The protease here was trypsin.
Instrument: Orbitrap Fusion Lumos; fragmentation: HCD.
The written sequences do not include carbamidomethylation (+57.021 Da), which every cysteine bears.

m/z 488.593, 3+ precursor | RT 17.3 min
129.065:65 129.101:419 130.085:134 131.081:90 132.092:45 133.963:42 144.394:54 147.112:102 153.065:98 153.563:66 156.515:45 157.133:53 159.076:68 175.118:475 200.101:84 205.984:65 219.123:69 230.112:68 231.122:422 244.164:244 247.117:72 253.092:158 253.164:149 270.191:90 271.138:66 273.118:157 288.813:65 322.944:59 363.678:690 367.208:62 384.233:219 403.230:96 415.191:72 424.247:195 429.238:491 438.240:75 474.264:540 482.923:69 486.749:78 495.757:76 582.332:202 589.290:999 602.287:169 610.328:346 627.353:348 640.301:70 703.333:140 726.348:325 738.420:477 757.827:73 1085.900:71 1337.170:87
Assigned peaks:
mz,ion
175.118,y1
403.230,y3
474.264,y4
589.290,y5
726.348,y6
363.678,y6^2
270.191,b2
384.233,b3
610.328,b5
738.420,b6
438.240,b7^2
495.757,b8^2
273.118,y2-17
253.164,b2-17
367.208,b3-17
429.238,b7-18^2
486.749,b8-18^2
582.332,a5
253.092,internal-HD
Peptide matches:
* LRNPEKHDAIDR (confidence 99%)
Molecular formula: C61H102N22O20; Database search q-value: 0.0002; Neutral mass: 1462.757 Da